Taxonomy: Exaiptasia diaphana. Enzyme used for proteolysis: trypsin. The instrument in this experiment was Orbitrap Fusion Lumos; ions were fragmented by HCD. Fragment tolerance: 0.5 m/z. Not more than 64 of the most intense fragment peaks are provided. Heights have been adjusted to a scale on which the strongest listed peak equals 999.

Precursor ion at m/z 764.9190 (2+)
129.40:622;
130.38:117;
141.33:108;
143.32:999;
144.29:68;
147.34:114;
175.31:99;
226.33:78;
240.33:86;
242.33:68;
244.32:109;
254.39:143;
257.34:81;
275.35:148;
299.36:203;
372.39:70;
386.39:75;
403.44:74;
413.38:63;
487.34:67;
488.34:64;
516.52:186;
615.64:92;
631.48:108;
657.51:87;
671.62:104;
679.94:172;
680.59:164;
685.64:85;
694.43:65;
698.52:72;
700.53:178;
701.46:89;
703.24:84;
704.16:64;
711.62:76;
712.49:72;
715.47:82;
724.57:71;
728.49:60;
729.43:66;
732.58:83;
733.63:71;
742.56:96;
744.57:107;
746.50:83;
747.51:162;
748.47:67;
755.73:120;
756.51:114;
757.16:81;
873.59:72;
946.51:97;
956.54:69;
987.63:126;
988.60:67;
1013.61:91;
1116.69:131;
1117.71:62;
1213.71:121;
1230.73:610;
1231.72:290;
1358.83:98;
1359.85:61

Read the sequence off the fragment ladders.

Taking the precursor at m/z 764.9190 with its charge of 2+, we get a neutral mass of 1527.823 Da.

y ladder (C-terminus first), start = water + proton (19.018):
y1 147.34: +128.32 = K/Q
y2 275.35: +128.01 = K/Q
y3 403.44: +128.09 = K/Q
y4 516.52: +113.08 = L/I
y5 631.48: +114.96 = D
y6 744.57: +113.09 = L/I
y7 873.59: +129.02 = E
y8 987.63: +114.04 = N
y9 1116.69: +129.06 = E
y10 1230.73: +114.04 = N
y11 1358.83: +128.10 = K/Q
From the final y ion to the full peptide (MH+): 170.00 = L/I with the terminal +57.02

Take a proton (1.007) as the start and read the b series from the N-terminus:
b? 299.36: +298.35 = unidentified residues
b? 413.38: +114.02 = N
b? 1013.61: +600.23 = unidentified residues

It matches (cam)-IKNENELDLQKK, which is 1527.826 Da by calculation. Caveat: nothing in these steps tells L from I or K from Q.

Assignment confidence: 0.85
Fragment matches: y(2)-H2O²⁺ or y(1)-H2O at 129.40; a(1) at 143.32; y(1) at 147.34; y(2)-H2O at 257.34; y(2) at 275.35; b(2) at 299.36; y(3)-NH3 at 386.39; y(3) at 403.44; b(3) at 413.38; y(4) at 516.52; y(5) at 631.48; y(11)²⁺ at 679.94; y(6) at 744.57; y(7) at 873.59; y(8) at 987.63; y(8) iso1 at 988.60; b(8) at 1013.61; y(9) at 1116.69; y(9) iso1 at 1117.71; y(10)-NH3 at 1213.71; y(10) at 1230.73; y(10) iso1 at 1231.72; y(11) at 1358.83; y(11) iso1 at 1359.85